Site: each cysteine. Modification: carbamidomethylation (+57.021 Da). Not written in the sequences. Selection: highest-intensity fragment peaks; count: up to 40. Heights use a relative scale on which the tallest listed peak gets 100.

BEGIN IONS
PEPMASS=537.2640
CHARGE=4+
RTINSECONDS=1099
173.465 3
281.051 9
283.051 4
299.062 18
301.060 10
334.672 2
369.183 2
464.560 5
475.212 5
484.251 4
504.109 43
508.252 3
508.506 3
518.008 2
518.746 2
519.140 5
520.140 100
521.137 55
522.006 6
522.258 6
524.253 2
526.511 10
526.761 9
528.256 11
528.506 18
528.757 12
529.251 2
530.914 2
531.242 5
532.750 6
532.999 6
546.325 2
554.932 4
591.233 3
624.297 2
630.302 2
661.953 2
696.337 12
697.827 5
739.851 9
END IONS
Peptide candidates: {"[+43.0058]-SKPQPSSPGHHDSSQVQATK": 0.25, "SK[+43.0058]PQPSSPGHHDSSQVQATK": 0.05}
Measured neutral mass: 2145.027 Da
Fragment matches, taking the likeliest candidate:
* 334.672 = b6(2+)
* 369.183 = b7-H2O(2+)
* 464.560 = y13(3+)
* 484.251 = b4
* 546.325 = y5
* 554.932 = y16(3+)
* 696.337 = y13(2+)
* 739.851 = y14(2+)

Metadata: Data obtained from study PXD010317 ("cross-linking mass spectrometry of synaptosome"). Biological source: Mus musculus. Experimental condition: run type: fraction series; strain: C57BL/6; material: cerebellum; extract: synaptosome fraction; treatment: DSSO cross-linking; fraction: SCX fraction 17. Digestion was done with trypsin. The instrument was LTQ Orbitrap Elite, and the fragmentation method was CID.